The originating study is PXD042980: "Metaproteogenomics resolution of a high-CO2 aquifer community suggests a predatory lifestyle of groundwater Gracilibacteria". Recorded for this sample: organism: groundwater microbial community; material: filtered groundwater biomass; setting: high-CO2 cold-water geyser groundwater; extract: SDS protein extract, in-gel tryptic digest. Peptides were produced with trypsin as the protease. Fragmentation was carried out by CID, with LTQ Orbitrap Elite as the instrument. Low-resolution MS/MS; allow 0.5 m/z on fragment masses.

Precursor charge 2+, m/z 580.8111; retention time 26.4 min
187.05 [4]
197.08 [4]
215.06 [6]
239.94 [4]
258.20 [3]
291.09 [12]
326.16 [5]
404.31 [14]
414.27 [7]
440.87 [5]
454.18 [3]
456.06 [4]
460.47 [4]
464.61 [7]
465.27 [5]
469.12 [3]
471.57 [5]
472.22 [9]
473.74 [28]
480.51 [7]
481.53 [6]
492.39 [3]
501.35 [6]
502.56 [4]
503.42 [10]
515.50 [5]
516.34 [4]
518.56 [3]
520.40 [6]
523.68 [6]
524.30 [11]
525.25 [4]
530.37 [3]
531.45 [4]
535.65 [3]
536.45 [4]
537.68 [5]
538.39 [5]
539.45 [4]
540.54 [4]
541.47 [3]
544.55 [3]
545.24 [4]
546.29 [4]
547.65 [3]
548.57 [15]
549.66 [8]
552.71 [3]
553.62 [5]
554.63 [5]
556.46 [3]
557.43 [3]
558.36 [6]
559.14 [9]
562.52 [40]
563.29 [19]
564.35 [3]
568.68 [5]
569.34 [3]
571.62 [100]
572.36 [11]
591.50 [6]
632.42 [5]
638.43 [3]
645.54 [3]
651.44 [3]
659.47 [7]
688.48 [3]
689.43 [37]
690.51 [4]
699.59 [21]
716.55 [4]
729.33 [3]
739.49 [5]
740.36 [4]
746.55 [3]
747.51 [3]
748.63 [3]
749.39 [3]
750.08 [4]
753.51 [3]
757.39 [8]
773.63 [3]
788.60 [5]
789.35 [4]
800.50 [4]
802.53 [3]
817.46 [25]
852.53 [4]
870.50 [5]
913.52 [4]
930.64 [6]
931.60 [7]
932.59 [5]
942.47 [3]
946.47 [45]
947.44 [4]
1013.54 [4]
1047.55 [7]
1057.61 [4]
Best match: LTEQGEVIGSK
Probability correct: 99%
Monoisotopic mass: 1159.6085 Da
Intensity explained: 45%
Backbone bonds with an ion: 8 of 10
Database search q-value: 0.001
Order taken from the database: G9-K11
Annotation:
291.09,y3+
404.31,y4+
503.42,y5+
632.42,y6+
689.43,y7+
817.46,y8+
946.47,y9+
473.74,y9++
1047.55,y10+
524.30,y10++
215.06,b2+
472.22,b4+
757.39,b7+
870.50,b8+
197.08,b2-H2O+
326.16,b3-H2O+
454.18,b4-H2O+
852.53,b8-H2O+
571.62,p-H2O++
690.51,y7+ M+1
947.44,y9+ M+1